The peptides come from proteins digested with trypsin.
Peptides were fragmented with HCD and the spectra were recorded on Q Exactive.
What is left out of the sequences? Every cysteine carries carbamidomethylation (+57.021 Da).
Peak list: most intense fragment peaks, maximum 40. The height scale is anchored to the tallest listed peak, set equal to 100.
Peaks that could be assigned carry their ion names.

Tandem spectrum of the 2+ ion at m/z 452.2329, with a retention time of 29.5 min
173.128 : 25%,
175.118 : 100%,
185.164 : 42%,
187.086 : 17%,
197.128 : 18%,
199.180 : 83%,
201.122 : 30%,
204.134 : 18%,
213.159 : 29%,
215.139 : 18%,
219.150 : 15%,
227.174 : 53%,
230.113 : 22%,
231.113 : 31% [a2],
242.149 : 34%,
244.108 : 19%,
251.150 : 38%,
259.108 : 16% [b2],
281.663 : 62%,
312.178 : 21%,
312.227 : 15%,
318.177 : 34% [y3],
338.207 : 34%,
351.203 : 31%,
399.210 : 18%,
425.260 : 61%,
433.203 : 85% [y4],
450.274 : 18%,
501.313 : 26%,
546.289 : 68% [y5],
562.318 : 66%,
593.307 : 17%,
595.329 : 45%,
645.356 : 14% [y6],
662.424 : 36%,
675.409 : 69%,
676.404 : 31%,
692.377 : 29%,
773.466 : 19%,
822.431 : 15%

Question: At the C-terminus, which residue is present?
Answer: Lysine [K].

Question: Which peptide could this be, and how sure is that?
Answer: {"[Gln->pyro-Glu]-QFVIDGNK": "98%"}